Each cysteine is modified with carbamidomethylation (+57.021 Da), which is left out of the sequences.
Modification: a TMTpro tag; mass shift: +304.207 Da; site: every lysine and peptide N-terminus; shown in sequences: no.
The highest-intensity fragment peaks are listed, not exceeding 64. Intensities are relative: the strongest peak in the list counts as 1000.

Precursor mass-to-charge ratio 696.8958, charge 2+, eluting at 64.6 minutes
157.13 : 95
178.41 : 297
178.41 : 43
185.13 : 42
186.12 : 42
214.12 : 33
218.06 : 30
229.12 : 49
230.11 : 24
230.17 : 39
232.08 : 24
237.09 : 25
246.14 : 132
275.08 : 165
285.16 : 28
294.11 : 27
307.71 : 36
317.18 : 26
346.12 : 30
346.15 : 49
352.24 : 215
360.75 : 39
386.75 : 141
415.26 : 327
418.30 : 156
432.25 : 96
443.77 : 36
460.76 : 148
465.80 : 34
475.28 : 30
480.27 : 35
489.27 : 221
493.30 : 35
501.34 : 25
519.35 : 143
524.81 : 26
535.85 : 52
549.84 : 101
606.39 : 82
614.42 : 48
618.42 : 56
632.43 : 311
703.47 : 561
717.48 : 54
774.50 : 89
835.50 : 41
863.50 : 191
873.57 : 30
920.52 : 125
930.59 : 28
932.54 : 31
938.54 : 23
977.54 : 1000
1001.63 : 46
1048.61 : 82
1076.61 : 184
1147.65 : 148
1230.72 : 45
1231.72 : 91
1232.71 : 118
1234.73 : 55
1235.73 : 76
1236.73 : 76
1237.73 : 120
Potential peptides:
1) LTLACGGVALN	confident, 99%
PTMs: only the fixed ones
Precursor error: +0.2 ppm
Bonds covered: 9 of 10
Protein: T-complex protein 1 subunit zeta (CCT6A, P40227)
Residues: 324-334
Measured neutral mass: 1391.777 Da
Peptide ends: one end was not made by the enzyme
Residues the ladder does not order: L10-N11
Annotated peaks: 246.14 [y2], 317.18 [y3], 418.30 [b1], 519.35 [b2], 632.43 [b3], 703.47 [b4], 863.50 [b5], 920.52 [b6], 977.54 [b7], 1076.61 [b8], 1147.65 [b9], 229.12 [y2-17], 501.34 [b2-18], 614.42 [b3-18], 835.50 [a5], 1048.61 [a8], 157.13 [int. LA-28], 185.13 [int. LA], 214.12 [int. GGV], 218.06 [int. CG], 232.08 [int. AC], 275.08 [int. CGG], 285.16 [int. GGVA], 346.12 [int. ACGG]

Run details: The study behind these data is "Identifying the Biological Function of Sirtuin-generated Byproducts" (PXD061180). Species: Homo sapiens. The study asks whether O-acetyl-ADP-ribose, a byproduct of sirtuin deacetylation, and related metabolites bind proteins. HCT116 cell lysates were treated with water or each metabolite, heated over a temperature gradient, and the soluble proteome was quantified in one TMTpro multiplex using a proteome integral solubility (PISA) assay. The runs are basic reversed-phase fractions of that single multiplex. Experimental condition: strain: HCT116; material: cell lysate; extract: soluble fraction after 48-58 °C heat gradient; multiplexed treatments: water control, O-acetyl-ADP-ribose, ADP-ribose, nicotinamide, NAD, AMP (1 mM each). Proteins were proteolysed with trypsin. The peptide ions were fragmented by HCD; the mass spectrometer was Orbitrap Fusion Lumos.